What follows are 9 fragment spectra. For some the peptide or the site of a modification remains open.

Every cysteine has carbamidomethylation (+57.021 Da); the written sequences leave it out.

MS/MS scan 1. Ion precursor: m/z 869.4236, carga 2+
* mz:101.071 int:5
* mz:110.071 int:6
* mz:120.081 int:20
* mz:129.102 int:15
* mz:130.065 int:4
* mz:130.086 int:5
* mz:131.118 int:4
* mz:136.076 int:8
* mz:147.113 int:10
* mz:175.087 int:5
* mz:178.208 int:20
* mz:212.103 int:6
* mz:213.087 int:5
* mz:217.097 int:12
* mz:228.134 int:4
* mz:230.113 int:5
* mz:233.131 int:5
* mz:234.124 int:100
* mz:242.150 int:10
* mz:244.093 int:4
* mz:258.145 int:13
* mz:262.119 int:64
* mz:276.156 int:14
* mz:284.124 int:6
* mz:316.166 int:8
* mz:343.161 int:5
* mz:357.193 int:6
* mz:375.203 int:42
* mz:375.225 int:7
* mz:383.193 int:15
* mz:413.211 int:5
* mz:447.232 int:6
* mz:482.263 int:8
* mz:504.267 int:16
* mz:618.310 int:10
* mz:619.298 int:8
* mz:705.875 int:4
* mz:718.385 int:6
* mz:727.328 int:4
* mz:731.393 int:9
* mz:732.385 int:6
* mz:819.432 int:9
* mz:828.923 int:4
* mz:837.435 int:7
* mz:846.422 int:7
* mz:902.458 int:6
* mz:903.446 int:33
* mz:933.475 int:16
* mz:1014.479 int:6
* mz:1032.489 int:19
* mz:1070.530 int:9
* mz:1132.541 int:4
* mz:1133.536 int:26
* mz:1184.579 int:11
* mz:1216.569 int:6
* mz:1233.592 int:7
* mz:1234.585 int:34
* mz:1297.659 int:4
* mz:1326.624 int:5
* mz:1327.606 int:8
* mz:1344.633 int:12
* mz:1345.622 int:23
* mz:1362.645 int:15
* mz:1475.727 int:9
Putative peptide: no reliable match
Observed mass: 1736.833 Da

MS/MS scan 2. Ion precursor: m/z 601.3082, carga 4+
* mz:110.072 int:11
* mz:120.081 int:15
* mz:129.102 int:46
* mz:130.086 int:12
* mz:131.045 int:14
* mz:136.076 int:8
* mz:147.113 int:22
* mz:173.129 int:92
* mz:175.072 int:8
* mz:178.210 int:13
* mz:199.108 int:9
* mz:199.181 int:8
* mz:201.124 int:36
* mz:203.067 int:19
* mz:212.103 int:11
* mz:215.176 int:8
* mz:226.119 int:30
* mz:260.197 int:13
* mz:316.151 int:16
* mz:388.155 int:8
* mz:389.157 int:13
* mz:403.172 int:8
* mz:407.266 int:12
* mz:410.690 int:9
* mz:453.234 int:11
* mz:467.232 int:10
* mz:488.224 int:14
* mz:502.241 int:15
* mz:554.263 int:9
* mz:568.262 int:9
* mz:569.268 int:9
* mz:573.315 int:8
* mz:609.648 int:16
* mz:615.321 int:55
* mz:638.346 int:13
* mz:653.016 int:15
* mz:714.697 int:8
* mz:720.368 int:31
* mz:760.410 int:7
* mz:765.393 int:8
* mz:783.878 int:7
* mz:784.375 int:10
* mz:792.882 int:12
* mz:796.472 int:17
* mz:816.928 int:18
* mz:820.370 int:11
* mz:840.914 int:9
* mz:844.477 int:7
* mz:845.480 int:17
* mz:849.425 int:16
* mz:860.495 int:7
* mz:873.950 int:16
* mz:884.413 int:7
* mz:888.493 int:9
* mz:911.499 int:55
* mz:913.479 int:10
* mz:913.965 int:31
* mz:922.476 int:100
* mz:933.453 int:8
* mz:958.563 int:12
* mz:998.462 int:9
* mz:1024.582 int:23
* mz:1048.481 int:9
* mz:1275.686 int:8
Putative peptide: (ac)-SISDLPNNKDNHIDFNKFLK selected as M+1, probability 98%
Modifications: acetylation on the N-terminus
Theoretical neutral mass: 2400.2074 Da
Cleavages seen: 12 of 19
Observed mass: 2401.204 Da (M+1 peak)
Labelled peaks: 110.072 = immonium H, 120.081 = immonium F, 129.102 = y1-H2O, 130.086 = y1-NH3, 147.113 = y1, 173.129 = internal-IS-CO, 175.072 = internal-SD-CO, 201.124 = internal-IS, 203.067 = internal-SD, 212.103 = internal-PN, 260.197 = y2, 316.151 = internal-ISD, 407.266 = y3, 569.268 = internal-PNNKD, 615.321 = y15³⁺, 638.346 = y10²⁺, 653.016 = y16³⁺, 720.368 = y18³⁺, 796.472 = y6, 816.928 = y13²⁺, 873.950 = y14²⁺, 911.499 = y7, 913.479 = y15-H2O²⁺, 913.965 = y15-NH3²⁺, 922.476 = y15²⁺, 1024.582 = y8, 1275.686 = y10

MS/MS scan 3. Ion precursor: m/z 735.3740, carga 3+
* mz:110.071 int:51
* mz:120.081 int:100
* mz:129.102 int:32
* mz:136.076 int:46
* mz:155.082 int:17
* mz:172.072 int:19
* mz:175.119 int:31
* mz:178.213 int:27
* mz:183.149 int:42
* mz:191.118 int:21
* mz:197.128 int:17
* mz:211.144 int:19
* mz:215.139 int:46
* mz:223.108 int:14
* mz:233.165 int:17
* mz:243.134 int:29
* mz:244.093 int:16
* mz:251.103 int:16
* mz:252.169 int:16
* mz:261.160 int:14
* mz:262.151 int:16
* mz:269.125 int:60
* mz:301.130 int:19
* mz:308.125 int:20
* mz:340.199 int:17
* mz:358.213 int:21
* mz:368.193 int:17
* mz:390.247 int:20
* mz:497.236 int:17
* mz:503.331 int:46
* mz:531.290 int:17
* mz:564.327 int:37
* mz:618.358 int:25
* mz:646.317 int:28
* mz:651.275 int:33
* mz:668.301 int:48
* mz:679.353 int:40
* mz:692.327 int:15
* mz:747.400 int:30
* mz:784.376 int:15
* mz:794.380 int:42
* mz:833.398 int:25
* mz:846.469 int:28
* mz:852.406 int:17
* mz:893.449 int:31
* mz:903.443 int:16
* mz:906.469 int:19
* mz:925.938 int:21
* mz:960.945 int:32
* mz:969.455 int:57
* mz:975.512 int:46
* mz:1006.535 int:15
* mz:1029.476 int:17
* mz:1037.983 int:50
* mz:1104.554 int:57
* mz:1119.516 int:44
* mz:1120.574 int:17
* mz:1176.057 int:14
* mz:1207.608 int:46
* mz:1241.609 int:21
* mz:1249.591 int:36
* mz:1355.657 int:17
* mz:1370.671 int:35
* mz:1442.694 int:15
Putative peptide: ELALSYGVYSNLVDN(deam)NFKR selected as M+1, probability 95%
Modifications: deamidation on N15
Theoretical neutral mass: 2202.0957 Da
Cleavages seen: 10 of 18
Observed mass: 2203.100 Da (M+1 peak)
Labelled peaks: 120.081 = immonium F, 136.076 = immonium Y, 175.119 = y1, 215.139 = a2, 243.134 = b2, 308.125 = internal-SYG, 564.327 = y4, 679.353 = y5, 794.380 = y6, 893.449 = y7, 1006.535 = y8, 1120.574 = y9, 1207.608 = y10, 1370.671 = y11

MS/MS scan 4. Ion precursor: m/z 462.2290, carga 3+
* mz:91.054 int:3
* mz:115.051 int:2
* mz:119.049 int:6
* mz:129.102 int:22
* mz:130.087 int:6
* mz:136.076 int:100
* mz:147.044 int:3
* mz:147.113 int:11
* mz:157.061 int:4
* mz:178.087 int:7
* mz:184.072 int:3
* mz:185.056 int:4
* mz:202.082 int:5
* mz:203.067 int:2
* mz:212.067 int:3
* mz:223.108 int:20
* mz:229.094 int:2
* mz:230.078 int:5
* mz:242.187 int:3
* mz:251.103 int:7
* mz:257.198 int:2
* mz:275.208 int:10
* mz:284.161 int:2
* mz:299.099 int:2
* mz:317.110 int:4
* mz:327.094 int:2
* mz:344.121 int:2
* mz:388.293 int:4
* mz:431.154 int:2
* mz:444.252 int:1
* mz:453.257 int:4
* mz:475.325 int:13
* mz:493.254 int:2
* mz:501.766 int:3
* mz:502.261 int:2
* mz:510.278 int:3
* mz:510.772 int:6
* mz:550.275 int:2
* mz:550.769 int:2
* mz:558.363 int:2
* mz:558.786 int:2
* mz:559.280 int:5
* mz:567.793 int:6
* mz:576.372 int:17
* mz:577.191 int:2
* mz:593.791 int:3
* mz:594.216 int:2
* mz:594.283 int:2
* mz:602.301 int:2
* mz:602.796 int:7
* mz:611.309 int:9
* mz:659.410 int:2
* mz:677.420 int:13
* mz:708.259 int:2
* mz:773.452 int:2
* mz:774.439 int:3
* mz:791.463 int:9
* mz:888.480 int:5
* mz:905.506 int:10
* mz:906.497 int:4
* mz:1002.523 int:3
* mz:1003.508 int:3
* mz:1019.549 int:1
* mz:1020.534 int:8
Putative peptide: YSN(deam)NNNTTSLKK, probability 50%; or YSNN(deam)NNTTSLKK, probability 45%
Too few site-determining ions to place the modification firmly.
Observed mass: 1383.665 Da
Labelled peaks for the first candidate: 129.102 = y1-H2O, 130.087 = y1-NH3, 136.076 = immonium Y, 147.113 = y1, 185.056 = internal-SN(deam)-H2O, 202.082 = internal-N(deam)N-CO, 203.067 = internal-SN(deam), 223.108 = a2, 229.094 = internal-NN, 230.078 = internal-N(deam)N, 242.187 = internal-LK, 251.103 = b2, 257.198 = y2-H2O, 275.208 = y2, 299.099 = internal-SN(deam)N-H2O, 317.110 = internal-SN(deam)N, 344.121 = internal-N(deam)NN, 388.293 = y3, 431.154 = internal-SN(deam)NN, 444.252 = y8-H2O²⁺, 453.257 = y8²⁺, 475.325 = y4, 501.766 = y9-NH3²⁺, 502.261 = y9-NH3²⁺ isotope, 510.278 = y9²⁺, 558.363 = y5-H2O, 558.786 = y10-H2O²⁺, 559.280 = y10-NH3²⁺, 567.793 = y10²⁺, 576.372 = y5, 577.191 = b5-NH3, 594.216 = b5, 602.301 = y11-H2O²⁺, 602.796 = y11-NH3²⁺, 611.309 = y11²⁺, 659.410 = y6-H2O, 677.420 = y6, 708.259 = b6, 773.452 = y7-H2O, 774.439 = y7-NH3, 791.463 = y7, 888.480 = y8-NH3, 905.506 = y8, 906.497 = y8 isotope, 1002.523 = y9-NH3, 1019.549 = y9

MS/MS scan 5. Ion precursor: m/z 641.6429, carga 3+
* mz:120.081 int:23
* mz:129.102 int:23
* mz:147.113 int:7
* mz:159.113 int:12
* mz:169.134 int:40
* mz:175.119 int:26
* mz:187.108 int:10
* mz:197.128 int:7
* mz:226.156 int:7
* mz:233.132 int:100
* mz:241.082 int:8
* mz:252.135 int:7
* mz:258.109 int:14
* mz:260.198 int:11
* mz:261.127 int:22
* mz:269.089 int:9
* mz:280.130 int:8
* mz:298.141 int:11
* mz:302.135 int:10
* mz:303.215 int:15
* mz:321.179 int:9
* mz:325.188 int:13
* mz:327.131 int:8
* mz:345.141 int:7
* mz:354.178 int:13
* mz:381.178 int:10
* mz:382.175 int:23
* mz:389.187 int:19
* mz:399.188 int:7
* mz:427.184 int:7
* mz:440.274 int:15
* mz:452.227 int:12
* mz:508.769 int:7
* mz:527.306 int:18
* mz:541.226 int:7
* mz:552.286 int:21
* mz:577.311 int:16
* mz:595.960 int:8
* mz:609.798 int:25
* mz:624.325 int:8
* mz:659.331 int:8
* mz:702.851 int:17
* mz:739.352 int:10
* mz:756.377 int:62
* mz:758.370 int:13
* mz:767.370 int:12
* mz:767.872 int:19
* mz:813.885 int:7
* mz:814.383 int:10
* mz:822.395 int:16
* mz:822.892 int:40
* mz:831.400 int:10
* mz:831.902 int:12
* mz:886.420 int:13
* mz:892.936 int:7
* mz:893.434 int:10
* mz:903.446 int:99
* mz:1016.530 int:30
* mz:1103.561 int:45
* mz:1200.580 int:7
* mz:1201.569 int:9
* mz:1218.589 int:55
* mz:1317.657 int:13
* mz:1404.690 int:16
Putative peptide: M(ox)LQESVDSLFDNSHKR selected as M+1, probability 99%
Modifications: oxidation on M1
Theoretical neutral mass: 1920.9000 Da
Cleavages seen: 14 of 15
Observed mass: 1921.907 Da (M+1 peak)
Labelled peaks: 120.081 = immonium F, 159.113 = internal-SV-CO, 175.119 = y1, 187.108 = internal-SV, 197.128 = b2-CH4SO, 233.132 = a2, 258.109 = internal-QE, 261.127 = b2, 302.135 = internal-SVD, 303.215 = y2, 321.179 = y5²⁺, 325.188 = b3-CH4SO, 327.131 = internal-QES-H2O, 345.141 = internal-QES, 389.187 = b3, 440.274 = y3, 452.227 = y7²⁺, 508.769 = y8²⁺, 527.306 = y4, 552.286 = y9²⁺, 609.798 = y10²⁺, 624.325 = y5-NH3, 659.331 = y11²⁺, 702.851 = y12²⁺, 739.352 = y6-NH3, 756.377 = y6, 758.370 = y13-H2O²⁺, 767.370 = y13²⁺, 767.872 = y13²⁺ isotope, 822.395 = y14-H2O²⁺, 822.892 = y14-NH3²⁺, 831.400 = y14²⁺, 831.902 = y14²⁺ isotope, 886.420 = y7-NH3, 903.446 = y7, 1016.530 = y8, 1103.561 = y9, 1200.580 = y10-H2O, 1201.569 = y10-NH3, 1218.589 = y10, 1317.657 = y11, 1404.690 = y12

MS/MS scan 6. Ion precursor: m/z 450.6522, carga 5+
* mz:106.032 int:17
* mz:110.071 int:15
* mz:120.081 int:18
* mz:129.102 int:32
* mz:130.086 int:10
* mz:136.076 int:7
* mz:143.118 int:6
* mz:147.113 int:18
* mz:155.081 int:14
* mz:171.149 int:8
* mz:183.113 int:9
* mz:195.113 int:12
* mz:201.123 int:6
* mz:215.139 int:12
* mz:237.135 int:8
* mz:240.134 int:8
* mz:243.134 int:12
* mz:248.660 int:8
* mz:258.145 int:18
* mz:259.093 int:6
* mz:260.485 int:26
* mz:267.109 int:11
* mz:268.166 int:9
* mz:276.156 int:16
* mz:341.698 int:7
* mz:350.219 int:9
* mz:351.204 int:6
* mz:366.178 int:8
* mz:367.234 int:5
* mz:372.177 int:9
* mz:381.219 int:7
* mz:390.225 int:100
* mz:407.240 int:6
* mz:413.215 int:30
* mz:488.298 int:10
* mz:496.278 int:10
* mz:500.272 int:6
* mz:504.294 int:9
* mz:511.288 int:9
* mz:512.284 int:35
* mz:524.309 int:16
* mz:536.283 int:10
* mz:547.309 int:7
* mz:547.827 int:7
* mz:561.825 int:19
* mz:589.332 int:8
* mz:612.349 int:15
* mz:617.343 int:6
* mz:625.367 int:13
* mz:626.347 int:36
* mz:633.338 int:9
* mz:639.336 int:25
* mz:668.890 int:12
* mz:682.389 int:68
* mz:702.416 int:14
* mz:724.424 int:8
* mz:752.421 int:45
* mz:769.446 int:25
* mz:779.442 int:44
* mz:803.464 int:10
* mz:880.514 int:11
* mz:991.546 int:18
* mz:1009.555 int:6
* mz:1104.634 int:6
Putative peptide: unassigned
Observed mass: 2248.225 Da

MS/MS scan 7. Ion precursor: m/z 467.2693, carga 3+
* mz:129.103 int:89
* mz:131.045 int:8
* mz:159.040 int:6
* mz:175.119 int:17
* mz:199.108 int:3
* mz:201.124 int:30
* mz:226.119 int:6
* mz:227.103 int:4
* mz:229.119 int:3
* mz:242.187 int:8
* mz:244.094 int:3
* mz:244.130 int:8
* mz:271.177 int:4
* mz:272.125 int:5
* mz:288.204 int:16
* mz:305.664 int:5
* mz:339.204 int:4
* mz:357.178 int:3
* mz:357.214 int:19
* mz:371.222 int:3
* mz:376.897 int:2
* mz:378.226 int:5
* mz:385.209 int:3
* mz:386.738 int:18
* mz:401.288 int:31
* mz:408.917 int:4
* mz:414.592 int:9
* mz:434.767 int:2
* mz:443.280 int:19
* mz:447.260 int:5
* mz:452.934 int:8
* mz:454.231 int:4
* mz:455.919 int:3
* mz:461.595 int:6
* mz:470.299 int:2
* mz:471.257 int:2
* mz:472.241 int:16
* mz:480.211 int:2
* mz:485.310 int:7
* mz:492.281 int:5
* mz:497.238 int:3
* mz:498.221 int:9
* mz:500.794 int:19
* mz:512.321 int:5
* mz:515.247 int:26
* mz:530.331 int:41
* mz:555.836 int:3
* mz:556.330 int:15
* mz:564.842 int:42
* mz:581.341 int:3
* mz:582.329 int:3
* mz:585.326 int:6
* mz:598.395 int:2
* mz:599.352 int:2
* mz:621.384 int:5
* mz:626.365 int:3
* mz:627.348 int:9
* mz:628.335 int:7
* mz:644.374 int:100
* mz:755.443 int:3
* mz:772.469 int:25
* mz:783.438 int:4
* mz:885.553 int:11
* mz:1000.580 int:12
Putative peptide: (ac)-DIKDIKNELIR selected as M+1, probability 99%
Modifications: acetylation on the N-terminus
Theoretical neutral mass: 1397.7878 Da
Cleavages seen: 10 of 10
Observed mass: 1398.786 Da (M+1 peak)
Labelled peaks: 175.119 = y1, 201.124 = internal-DI-CO, 229.119 = internal-DI, 242.187 = internal-IK, 244.094 = internal-NE, 244.130 = internal-KD, 271.177 = y2-NH3, 288.204 = y2, 357.178 = internal-NEL, 357.214 = internal-IKD, 376.897 = y9³⁺, 386.738 = y6²⁺, 401.288 = y3, 414.592 = y10³⁺, 434.767 = y7-NH3²⁺, 443.280 = y7²⁺, 470.299 = internal-IKDI, 471.257 = internal-DIKN, 485.310 = internal-KDIK, 492.281 = y8-NH3²⁺, 500.794 = y8²⁺, 512.321 = y4-H2O, 530.331 = y4, 555.836 = y9-H2O²⁺, 556.330 = y9-NH3²⁺, 564.842 = y9²⁺, 621.384 = y10²⁺, 626.365 = y5-H2O, 644.374 = y5, 772.469 = y6, 885.553 = y7, 1000.580 = y8

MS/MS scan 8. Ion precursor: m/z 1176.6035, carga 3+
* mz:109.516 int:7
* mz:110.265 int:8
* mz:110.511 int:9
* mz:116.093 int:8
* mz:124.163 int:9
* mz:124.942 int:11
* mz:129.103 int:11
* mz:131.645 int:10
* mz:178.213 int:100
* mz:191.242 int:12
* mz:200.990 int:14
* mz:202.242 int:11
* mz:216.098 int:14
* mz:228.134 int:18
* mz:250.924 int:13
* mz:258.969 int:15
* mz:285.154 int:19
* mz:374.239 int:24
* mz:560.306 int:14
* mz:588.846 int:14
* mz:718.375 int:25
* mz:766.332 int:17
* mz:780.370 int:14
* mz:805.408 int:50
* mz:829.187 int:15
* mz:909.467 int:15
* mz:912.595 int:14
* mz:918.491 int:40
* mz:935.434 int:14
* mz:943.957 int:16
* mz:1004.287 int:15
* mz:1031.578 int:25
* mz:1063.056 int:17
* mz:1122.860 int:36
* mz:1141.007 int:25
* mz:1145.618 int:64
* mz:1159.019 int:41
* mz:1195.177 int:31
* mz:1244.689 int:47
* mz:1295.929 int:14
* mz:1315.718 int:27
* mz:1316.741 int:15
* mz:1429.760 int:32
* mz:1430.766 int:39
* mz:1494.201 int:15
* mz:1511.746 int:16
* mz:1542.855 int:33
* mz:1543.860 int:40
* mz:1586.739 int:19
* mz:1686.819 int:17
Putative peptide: none found
Observed mass: 3526.789 Da

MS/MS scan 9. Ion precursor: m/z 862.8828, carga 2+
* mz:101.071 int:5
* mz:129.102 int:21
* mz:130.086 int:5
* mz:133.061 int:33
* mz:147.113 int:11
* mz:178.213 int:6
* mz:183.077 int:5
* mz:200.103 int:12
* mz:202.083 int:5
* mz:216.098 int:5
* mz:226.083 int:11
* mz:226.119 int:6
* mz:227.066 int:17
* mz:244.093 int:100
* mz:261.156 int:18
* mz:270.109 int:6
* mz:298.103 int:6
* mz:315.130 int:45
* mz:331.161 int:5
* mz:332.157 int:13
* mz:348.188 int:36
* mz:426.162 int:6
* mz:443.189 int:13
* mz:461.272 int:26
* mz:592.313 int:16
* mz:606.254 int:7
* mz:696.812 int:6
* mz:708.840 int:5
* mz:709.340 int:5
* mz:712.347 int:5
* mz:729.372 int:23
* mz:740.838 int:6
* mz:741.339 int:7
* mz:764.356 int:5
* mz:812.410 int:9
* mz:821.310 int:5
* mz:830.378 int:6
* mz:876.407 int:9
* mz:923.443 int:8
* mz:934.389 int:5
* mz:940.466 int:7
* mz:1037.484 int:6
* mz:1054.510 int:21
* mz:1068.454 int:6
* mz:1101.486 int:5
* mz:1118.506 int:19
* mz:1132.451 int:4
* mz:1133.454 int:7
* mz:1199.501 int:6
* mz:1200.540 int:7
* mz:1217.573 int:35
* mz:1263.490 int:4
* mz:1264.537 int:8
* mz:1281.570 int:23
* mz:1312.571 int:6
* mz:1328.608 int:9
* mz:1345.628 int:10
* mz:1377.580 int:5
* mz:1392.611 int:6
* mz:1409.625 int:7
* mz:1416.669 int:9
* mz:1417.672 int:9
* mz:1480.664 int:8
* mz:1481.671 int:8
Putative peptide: DQAQYNQM(ox)HMLSNK selected as M+1, probability 99%
Modifications: oxidation on M8
Theoretical neutral mass: 1722.7454 Da
Cleavages seen: 11 of 13
Observed mass: 1723.751 Da (M+1 peak)
Labelled peaks: 101.071 = immonium Q, 129.102 = y1-H2O, 130.086 = y1-NH3, 147.113 = y1, 200.103 = internal-QA, 202.083 = internal-SN, 216.098 = a2, 226.083 = b2-H2O, 227.066 = b2-NH3, 244.093 = b2, 261.156 = y2, 298.103 = b3-NH3, 315.130 = b3, 331.161 = y3-NH3, 348.188 = y3, 426.162 = b4-NH3, 443.189 = b4, 461.272 = y4, 592.313 = y5, 606.254 = b5, 696.812 = y11-NH3²⁺, 708.840 = y12-CH4SO²⁺, 709.340 = y12-CH4SO²⁺ isotope, 712.347 = y6-NH3, 729.372 = y6, 740.838 = y12²⁺, 741.339 = y12²⁺ isotope, 812.410 = y7-CH4SO, 830.378 = precursor-CH4SO²⁺, 876.407 = y7, 940.466 = y8-CH4SO, 1054.510 = y9-CH4SO, 1068.454 = b9-CH4SO, 1101.486 = y9-NH3, 1118.506 = y9, 1132.451 = b9, 1133.454 = b9 isotope, 1199.501 = b10-CH4SO, 1217.573 = y10-CH4SO, 1263.490 = b10, 1264.537 = y10-NH3, 1281.570 = y10, 1312.571 = b11-CH4SO, 1345.628 = y11-CH4SO, 1392.611 = y11-NH3, 1409.625 = y11, 1416.669 = y12-CH4SO, 1417.672 = y12-CH4SO isotope, 1480.664 = y12, 1481.671 = y12 isotope

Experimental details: The sample analysed here came from Borreliella burgdorferi. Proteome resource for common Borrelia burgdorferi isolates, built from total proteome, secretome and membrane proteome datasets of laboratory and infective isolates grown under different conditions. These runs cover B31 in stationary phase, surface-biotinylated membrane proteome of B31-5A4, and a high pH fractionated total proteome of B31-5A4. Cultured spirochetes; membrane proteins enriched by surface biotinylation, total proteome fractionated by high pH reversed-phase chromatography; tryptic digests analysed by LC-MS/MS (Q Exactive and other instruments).